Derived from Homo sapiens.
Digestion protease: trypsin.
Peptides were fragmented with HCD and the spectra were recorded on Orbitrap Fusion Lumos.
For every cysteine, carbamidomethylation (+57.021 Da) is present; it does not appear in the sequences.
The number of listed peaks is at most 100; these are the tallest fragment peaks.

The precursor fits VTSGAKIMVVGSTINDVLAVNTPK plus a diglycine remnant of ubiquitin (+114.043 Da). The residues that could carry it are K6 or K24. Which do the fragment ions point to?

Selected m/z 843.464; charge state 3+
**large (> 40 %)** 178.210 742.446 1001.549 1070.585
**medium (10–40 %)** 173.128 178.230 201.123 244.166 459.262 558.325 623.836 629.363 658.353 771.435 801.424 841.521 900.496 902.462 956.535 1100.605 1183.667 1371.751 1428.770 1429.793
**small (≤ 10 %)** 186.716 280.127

The modification is placed on K6, which gives VTSGAK(gg)IMVVGSTINDVLAVNTPK. There is a fit between y6 at 629.363, y7 at 742.446 and b9 at 1001.549 and K6, and none between y6 at 629.363, y7 at 742.446 and b9 at 1001.549 and K24.

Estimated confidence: confident
Labelled peaks: 173.128: a2, 201.123: b2, 244.166: y2, 459.262: y4, 558.325: y5, 629.363: y6, 658.353: b6, 742.446: y7, 771.435: b7, 841.521: y8, 956.535: y9, 1001.549: b9, 1070.585: y10, 1100.605: b10, 1183.667: y11, 1371.751: y13, 1428.770: y14